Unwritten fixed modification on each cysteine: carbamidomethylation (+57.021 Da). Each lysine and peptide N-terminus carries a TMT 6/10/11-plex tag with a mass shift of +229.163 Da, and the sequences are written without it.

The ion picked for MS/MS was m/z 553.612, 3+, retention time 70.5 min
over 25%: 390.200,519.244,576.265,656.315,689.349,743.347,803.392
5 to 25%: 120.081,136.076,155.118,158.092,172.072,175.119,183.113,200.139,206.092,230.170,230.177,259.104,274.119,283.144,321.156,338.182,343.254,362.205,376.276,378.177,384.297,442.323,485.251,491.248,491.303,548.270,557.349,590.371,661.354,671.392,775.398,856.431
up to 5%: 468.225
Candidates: {"CEGINISGNFYR": "confident"}
Mods: only the fixed ones
Chemical formula: C69[13C]4H112N19[15N]O22S
Calculated mass: 1657.8085 Da
Explained intensity: 80%
Cleavages seen: 10 of 11
Residues the ladder does not order: G8-N9
Ion assignments:
imm(F): 120.081
imm(Y): 136.076
y1-NH3+: 158.092
int GN: 172.072
y1+: 175.119
tag ion: 230.170
int SGN: 259.104
y2-NH3+: 321.156
y2+: 338.182
a1+: 362.205
b1+: 390.200
y3-NH3+: 468.225
y3+: 485.251
a2+: 491.248
b2+: 519.244
a3+: 548.270
b3+: 576.265
y5+: 656.315
a4+: 661.354
b4+: 689.349
y6+: 743.347
a5+: 775.398
b5+: 803.392
y7+: 856.431

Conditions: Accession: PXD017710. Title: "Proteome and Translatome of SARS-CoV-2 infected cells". Origin (species): Homo sapiens. Experimental condition: run type: fraction series; material: cells; fraction: 4. Cleaved with trypsin. Spectra were acquired by HCD fragmentation; the instrument was Q Exactive HF.